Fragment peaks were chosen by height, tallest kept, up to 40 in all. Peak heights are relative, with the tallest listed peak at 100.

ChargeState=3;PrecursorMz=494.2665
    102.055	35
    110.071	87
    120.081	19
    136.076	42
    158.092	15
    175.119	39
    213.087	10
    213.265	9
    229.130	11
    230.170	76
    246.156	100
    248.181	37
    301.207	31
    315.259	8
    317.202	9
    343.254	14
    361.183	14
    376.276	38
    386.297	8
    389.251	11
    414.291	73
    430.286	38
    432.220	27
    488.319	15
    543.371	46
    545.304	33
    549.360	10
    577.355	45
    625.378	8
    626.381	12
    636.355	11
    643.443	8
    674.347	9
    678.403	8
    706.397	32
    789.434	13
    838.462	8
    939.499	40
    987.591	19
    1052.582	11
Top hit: (+229.16)-ALYETELADAR, 0.99
Bonds covered: 10 of 10 | Protein: Lamin-B1 (LMNB1, P20700) | Location: 80-90 | Neutral mass: 1479.778 Da
Labelled peaks: y1 (175.119) | y2 (246.156) | y3 (361.183) | y4 (432.220) | y5 (545.304) | y6 (674.347) | b1 (301.207) | b2 (414.291) | b3 (577.355) | b4 (706.397) | y1-NH3 (158.092) | y2-NH3 (229.130) | b5-H2O (789.434) | a2 (386.297) | a3 (549.360) | a4 (678.403) | imm E (102.055) | imm Y (136.076) | whole tag (230.170)

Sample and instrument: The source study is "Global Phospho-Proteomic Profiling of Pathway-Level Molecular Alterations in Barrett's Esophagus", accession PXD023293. The sample under study is from Homo sapiens. Experimental condition: material: esophageal biopsy; multiplexed: Barrett's esophagus, paired adjacent normal and non-Barrett's control biopsies. The protease used was trypsin. Instrument of acquisition: Q Exactive HF-X. Fragment peaks have been charge-reduced to 1+ wherever their charge could be determined.